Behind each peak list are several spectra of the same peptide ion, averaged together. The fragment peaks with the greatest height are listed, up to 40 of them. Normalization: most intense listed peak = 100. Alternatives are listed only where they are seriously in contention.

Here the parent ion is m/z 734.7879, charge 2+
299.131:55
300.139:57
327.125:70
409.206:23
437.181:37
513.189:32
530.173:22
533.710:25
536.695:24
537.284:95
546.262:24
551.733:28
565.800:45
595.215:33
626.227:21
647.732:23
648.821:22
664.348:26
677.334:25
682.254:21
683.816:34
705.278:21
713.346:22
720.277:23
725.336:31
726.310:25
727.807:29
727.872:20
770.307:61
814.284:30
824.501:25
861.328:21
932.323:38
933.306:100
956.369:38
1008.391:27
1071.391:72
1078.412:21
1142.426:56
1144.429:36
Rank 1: YYADGEDAFDM[Oxidation]R
Conf.: high, 99%
Could also be: n/a
Modified residues: oxidation on M11 | Molecular formula: C63H85N15O24S | Theoretical neutral mass: 1467.5613 Da | Explained intensity: 31% | Bonds covered: 6 of 11 | Residues the ladder does not order: G5-E6, A8-F9, D10-R12
Peak annotations:
  1071.391 y9
  327.125 b2
  770.307 y6
  1142.426 y10
  299.131 a2
  956.369 y8
  437.181 y3
  513.189 b4
  814.284 b7

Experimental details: The sample analysed here came from Zea mays. Fragmentation type: CID.